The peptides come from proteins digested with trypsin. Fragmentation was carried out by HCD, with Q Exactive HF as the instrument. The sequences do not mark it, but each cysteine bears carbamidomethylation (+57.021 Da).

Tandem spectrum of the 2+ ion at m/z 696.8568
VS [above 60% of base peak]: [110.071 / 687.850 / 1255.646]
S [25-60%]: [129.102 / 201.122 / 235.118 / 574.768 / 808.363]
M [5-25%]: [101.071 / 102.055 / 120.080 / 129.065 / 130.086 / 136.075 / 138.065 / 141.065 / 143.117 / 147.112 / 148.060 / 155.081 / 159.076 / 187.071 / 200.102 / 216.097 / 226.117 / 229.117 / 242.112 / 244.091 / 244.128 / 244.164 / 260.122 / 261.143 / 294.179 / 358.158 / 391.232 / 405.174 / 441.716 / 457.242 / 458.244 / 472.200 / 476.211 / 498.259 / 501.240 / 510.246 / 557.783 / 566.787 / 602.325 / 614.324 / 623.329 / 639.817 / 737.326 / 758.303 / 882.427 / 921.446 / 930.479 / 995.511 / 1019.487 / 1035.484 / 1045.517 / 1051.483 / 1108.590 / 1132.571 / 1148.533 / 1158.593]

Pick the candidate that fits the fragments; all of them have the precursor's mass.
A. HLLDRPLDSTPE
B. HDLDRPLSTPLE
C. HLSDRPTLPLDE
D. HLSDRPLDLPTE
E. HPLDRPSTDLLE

E, i.e. HPLDRPSTDLLE.

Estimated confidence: very strong, 99%
Peak labels: 148.060: y1, 261.143: y2, 930.479: y8, 1045.517: y9, 1158.593: y10, 1255.646: y11, 235.118: b2, 1019.487: b9, 510.246: b9^2+, 1132.571: b10, 566.787: b10^2+, 623.329: b11^2+, 501.240: b9-H2O^2+, 557.783: b10-H2O^2+, 614.324: b11-H2O^2+, 687.850: parent-H2O^2+, 201.122: int. LD-CO, 229.117: int. LD, 102.055: imm(E), 110.071: imm(H)